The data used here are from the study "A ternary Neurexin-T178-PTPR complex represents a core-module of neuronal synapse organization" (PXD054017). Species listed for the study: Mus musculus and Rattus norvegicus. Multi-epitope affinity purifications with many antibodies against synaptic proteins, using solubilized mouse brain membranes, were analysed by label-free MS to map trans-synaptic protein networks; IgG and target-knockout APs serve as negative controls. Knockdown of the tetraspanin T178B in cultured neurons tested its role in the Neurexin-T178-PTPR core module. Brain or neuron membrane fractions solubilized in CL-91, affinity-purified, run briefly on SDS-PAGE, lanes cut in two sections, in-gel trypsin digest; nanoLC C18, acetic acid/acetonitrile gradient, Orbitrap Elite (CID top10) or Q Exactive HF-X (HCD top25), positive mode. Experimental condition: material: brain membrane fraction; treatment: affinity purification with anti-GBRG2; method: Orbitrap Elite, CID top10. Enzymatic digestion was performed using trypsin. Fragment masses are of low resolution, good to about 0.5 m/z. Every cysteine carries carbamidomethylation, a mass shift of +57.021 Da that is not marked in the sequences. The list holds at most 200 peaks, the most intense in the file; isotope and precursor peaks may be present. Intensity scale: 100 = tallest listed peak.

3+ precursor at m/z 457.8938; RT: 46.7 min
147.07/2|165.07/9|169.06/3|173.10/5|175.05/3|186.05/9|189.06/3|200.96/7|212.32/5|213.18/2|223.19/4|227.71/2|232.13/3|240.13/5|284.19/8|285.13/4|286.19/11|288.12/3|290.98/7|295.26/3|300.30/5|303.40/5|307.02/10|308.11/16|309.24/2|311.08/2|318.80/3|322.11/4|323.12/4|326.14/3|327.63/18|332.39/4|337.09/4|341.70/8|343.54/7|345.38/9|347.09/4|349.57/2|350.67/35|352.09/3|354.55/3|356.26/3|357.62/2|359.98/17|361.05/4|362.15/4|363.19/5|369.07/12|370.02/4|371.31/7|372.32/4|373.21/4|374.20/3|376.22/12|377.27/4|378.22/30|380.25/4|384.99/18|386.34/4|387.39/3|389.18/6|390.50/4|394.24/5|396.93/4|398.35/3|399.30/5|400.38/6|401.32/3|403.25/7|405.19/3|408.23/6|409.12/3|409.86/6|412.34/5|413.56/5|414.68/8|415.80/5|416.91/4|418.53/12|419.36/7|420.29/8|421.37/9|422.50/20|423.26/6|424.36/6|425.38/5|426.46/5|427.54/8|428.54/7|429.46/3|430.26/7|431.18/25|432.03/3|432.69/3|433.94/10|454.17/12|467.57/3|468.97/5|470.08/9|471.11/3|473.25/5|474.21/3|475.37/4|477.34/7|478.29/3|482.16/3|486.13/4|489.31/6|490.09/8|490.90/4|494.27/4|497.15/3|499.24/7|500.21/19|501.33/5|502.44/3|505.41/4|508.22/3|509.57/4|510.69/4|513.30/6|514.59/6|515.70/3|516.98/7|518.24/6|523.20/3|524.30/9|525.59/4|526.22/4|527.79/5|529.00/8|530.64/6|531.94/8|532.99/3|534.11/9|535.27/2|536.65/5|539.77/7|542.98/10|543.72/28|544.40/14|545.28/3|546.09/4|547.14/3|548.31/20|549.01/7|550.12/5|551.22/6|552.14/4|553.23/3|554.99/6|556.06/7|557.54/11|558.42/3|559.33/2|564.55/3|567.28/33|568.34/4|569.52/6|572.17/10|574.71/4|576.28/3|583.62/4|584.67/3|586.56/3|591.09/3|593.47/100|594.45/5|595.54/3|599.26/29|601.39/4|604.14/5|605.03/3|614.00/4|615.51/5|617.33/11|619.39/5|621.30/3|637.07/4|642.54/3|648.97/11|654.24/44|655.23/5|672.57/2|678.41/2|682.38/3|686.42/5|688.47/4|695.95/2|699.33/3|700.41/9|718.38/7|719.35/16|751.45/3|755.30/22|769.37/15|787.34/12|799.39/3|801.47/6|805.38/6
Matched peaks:
| m/z | ion |
|---|---|
| 307.02 | y2 |
| 454.17 | y3 |
| 567.28 | y4 |
| 284.19 | y4^2+ |
| 654.24 | y5 |
| 327.63 | y5^2+ |
| 755.30 | y6 |
| 378.22 | y6^2+ |
| 617.33 | b5 |
| 359.98 | b6^2+ |
| 500.21 | b4-H2O |
| 350.67 | b6-H2O^2+ |
| 369.07 | b3-H2O or y6-H2O^2+ |
| 501.33 | b4-H2O M+1 |
| 568.34 | y4 M+1 |
| 655.23 | y5 M+1 |
Rank 1: EKEMVTSLFCK
Confidence: confident
PTMs: only the fixed ones
Molecular formula: C59H98N14O19S2
Mass error: +1.6 ppm
Share of listed intensity explained: 20%
Bond coverage: 5 of 10
Observed mass: 1370.660 Da